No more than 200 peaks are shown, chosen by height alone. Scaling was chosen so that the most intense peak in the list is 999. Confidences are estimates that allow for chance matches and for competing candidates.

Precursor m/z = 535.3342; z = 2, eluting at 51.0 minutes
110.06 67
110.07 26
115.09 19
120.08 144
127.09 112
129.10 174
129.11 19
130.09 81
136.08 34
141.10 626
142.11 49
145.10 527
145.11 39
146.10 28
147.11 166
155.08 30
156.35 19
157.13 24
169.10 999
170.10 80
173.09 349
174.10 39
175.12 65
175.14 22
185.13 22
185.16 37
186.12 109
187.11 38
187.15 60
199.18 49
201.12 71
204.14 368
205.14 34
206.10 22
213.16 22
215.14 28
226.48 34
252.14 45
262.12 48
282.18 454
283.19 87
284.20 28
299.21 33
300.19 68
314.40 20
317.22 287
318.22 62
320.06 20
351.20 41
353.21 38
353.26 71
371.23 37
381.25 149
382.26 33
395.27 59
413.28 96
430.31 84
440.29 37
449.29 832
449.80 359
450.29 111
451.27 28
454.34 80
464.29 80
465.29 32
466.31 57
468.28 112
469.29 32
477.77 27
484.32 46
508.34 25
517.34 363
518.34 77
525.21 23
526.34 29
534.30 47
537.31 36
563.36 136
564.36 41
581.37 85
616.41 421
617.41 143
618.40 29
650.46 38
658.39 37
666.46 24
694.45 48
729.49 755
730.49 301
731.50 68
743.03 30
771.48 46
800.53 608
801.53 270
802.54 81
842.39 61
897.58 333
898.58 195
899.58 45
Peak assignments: 147.11 = y1+; 204.14 = y2+; 317.22 = y3+; 430.31 = y4+; 517.34 = y5+; 616.41 = y6+; 729.49 = y7+; 800.53 = y8+; 897.58 = y9+; 449.29 = y9++; 173.09 = b2+; 129.10 = y1-H2O+; 130.09 = y1-NH3+; 186.12 = y2-H2O+; 187.11 = y2-NH3+; 299.21 = y3-H2O+; 300.19 = y3-NH3+; 413.28 = y4-NH3+; 440.29 = y9-H2O++; 155.08 = b2-H2O+; 252.14 = b3-H2O+; 145.10 = a2+; 141.10 = internal PA-CO; 157.13 = internal AL-CO; 169.10 = internal PA; 185.13 = internal AL; 185.16 = internal LV-CO; 201.12 = internal SI; 213.16 = internal LV; 282.18 = internal PAL; 284.20 = internal ALV; 371.23 = internal ALVS; 381.25 = internal PALV; 468.28 = internal PALVS; 581.37 = internal PALVSI; 142.11 = internal PA-CO isotope; 146.10 = a2+ isotope; 170.10 = internal PA isotope; 174.10 = b2+ isotope; 205.14 = y2+ isotope; 283.19 = internal PAL isotope; 318.22 = y3+ isotope; 382.26 = internal PALV isotope; 449.80 = y9++ isotope; 469.29 = internal PALVS isotope; 518.34 = y5+ isotope; 617.41 = y6+ isotope; 730.49 = y7+ isotope; 731.50 = y7+ 2nd isotope; 801.53 = y8+ isotope; 802.54 = y8+ 2nd isotope; 898.58 = y9+ isotope; 899.58 = y9+ 2nd isotope
Candidate: ATPALVSILGK (99%)
Precursor error: -0.4 ppm; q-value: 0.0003; Precursor neutral mass: 1068.654 Da; Order not fixed by the main ion series: A1-T2

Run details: The protein sample was treated with trypsin for digestion. MS/MS fragmentation: HCD.